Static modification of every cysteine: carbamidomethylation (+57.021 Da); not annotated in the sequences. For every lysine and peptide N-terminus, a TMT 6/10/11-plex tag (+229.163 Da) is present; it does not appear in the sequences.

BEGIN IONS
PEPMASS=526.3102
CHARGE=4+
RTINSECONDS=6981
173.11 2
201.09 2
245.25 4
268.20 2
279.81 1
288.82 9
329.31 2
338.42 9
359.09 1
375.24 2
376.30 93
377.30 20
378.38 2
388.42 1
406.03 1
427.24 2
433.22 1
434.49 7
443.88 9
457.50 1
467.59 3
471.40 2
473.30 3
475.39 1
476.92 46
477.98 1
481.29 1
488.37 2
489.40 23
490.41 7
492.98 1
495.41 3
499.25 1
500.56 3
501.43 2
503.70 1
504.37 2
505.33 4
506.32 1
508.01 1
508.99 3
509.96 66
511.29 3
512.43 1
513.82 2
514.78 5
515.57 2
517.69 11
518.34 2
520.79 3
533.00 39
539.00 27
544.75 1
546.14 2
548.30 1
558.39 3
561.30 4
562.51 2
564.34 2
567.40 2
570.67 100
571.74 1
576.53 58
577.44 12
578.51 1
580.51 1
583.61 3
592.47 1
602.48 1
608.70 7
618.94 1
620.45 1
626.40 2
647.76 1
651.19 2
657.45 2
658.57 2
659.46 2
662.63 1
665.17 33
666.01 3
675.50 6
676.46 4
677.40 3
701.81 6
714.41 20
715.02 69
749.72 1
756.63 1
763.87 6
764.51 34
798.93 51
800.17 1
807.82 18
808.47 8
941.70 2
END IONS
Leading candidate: THFTHSQFIVVSLK (prob. 0.99)
Modified residues: only the fixed ones; Formula: C93[13C]8H158N22[15N]2O24; Error: +1.3 ppm; Matched intensity: 51%; Cleavages seen: 6 of 13; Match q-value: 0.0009; Protein match: Structural maintenance of chromosomes protein 2 (SMC2, O95347); Protein's organism: Homo sapiens; Measured neutral mass: 2101.212 Da; Order not shown by the fragments: T1-Q7, F8-I9
What each peak is: y2 2+ at 245.25; y3 2+ at 288.82; y4 2+ at 338.42; y1 at 376.30; y1 13C at 377.30; b9 3+ at 443.88; b10 3+ at 476.92; y2 at 489.40; y2 13C at 490.41; b11 3+ at 509.96; y7 2+ at 517.69; b12 3+ at 539.00; y3-H2O at 558.39; y3 at 576.53; y3 13C at 577.44; y4-H2O at 657.45; b9 2+ at 665.17; y4 at 675.50; b10 2+ at 714.41; b12 2+ at 807.82

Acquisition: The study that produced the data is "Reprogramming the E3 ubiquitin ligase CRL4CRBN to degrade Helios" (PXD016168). The sample originates from Homo sapiens. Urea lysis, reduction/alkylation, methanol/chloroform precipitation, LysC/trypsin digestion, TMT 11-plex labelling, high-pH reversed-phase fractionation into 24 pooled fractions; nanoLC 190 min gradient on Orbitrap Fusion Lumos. Sample details: run type: fraction series; strain: Jurkat; material: cells; health: T-cell acute lymphoblastic leukemia cell line; time: 4 hours; tmt channels: vehicle (DMSO) x3, ALV1 1 µM, ALV2 1 µM; fraction: 14. Digested with trypsin. Fragment spectra were generated by CID and measured on Orbitrap Fusion Lumos. Expect fragment mass errors of up to 0.5 m/z.